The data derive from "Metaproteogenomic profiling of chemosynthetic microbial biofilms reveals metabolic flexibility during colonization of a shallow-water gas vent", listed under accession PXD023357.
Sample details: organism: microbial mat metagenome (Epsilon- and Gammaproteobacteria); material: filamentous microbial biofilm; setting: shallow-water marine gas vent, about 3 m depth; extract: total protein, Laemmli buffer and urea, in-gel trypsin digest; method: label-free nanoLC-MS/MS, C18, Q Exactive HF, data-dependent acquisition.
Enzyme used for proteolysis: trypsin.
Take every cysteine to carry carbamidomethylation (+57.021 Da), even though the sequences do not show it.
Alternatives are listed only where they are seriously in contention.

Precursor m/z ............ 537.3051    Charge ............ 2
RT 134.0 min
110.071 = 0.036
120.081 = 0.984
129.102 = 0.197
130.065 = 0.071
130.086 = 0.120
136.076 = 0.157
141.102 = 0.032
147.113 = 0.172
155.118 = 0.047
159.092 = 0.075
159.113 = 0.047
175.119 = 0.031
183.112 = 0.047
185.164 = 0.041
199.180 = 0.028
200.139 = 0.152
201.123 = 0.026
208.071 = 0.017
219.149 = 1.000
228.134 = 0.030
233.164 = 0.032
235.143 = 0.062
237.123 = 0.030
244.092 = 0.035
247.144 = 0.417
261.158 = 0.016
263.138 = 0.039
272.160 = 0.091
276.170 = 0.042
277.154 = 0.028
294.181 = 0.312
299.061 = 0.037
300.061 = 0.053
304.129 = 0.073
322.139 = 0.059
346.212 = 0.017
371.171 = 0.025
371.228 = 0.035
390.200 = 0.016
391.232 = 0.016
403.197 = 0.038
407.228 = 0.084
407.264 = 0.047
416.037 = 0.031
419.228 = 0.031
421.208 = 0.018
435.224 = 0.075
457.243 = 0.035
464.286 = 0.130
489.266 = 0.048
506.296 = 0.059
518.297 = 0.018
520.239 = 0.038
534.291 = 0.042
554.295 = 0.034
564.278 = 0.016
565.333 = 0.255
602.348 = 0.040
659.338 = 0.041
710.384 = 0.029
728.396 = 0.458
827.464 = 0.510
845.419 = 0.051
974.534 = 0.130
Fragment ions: 147.113: y1; 294.181: y2; 407.264: y3; 464.286: y4; 565.333: y5; 728.396: y6; 827.464: y7; 974.534: y8; 247.144: b2; 346.212: b3; 129.102: y1-H2O; 130.086: y1-NH3; 276.170: y2-H2O; 277.154: y2-NH3; 710.384: y6-H2O; 219.149: a2; 233.164: LF-CO internal; 235.143: VY-CO internal; 261.158: LF internal; 263.138: VY internal; 272.160: TGL internal; 304.129: YTG-H2O internal; 322.139: YTG internal; 419.228: TGLF internal; 421.208: VYTG internal; 435.224: YTGL internal; 120.081: imm. F; 136.076: imm. Y
Best match: VFVYTGLFK (near certain)
Mods: none; Elemental formula: C55H80N10O12; Precursor error: -0.1 ppm; Explained intensity: 79%; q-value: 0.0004; Observed mass: 1072.596 Da